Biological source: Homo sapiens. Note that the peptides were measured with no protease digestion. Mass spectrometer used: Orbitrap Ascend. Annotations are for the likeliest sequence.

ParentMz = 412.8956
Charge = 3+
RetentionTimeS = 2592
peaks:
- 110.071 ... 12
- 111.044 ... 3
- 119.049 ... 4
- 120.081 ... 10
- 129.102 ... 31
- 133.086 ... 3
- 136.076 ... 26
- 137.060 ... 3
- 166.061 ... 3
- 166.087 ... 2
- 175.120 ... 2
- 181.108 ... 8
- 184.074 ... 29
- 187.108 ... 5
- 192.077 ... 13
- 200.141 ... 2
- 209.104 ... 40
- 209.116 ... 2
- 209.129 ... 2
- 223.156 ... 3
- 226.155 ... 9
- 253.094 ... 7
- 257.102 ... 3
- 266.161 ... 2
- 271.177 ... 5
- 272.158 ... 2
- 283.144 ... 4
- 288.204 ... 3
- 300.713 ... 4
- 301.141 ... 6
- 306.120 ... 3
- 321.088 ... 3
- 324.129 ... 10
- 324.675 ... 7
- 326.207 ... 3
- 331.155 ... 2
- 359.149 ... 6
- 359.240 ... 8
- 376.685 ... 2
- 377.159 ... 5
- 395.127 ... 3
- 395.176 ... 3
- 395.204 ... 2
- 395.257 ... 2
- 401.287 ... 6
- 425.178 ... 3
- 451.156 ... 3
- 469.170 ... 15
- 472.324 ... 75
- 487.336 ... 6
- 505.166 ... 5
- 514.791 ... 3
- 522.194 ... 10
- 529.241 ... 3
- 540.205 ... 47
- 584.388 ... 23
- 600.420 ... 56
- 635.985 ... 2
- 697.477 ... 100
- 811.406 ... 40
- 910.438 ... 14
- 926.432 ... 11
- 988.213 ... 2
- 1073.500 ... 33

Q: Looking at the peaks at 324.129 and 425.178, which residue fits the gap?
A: The step is 101.049; threonine (T) has residue mass 101.048 and matches it.

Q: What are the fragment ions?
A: 288.20 is y2, 401.29 is y3, 472.32 is y4, 600.42 is y5, 300.71 is y5^2, 697.48 is y6, 514.79 is y9^2, 209.10 is b2, 324.13 is b3, 425.18 is b4, 540.21 is b5, 271.18 is y2-17, 306.12 is b3-18, 522.19 is b5-18, 181.11 is a2, 200.14 is int. KA, 226.16 is int. PK, 253.09 is int. HD, 469.17 is int. HDTD, 110.07 is immonium H

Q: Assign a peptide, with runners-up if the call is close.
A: AHDTDPKALRL (prob. 0.99)